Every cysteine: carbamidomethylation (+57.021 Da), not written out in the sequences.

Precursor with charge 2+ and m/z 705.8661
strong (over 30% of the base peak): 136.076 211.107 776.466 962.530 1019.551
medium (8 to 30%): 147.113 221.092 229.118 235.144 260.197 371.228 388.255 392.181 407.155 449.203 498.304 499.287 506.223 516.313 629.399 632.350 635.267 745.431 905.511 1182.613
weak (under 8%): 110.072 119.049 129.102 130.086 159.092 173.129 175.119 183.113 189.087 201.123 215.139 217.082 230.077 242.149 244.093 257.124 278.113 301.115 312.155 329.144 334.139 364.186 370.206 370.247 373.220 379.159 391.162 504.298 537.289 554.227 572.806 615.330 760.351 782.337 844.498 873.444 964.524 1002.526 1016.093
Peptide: (ac)-SVYGGEFIQQLK
Certainty: high, 99%
PTMs: acetylation on the N-terminus; Molecular formula: C65H99N15O20; Theoretical neutral mass: 1409.7191 Da; Share of listed intensity explained: 79%; Bond coverage: 10 of 11; Protein: Regulation of nuclear pre-mRNA domain-containing protein 1B (RPRD1B, Q9NQG5); Location: 115-126; Taxon: Homo sapiens; Order taken from the database: S1-V2
Identified fragments: 136.08 immonium Y, 1019.55 y9+, 211.11 b2-H2O+, 962.53 y8+, 776.47 y6+, 1182.61 y10+, 516.31 y4+, 629.40 y5+, 392.18 b3+, 229.12 b2+, 499.29 y4-NH3+, 388.26 y3+, 449.20 b4+, 407.16 int. YGGE, 147.11 y1+, 635.27 b6+, 905.51 y7+, 498.30 y4-H2O+, 371.23 y3-NH3+, 506.22 b5+, 260.20 y2+, 221.09 int. YG, 364.19 a3+, 278.11 int. YGG, 370.25 y3-H2O+, 129.10 y1-H2O+, 130.09 y1-NH3+, 201.12 a2+, 370.21 int. IQQ, 782.34 b7+, 244.09 int. GGE, 257.12 int. QQ, 1002.53 y9-NH3+, 242.15 int. IQ, 391.16 int. GGEF, 334.14 int. GEF

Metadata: The sample material stems from Homo sapiens. The digesting enzyme was trypsin. The peptide ions were fragmented by HCD.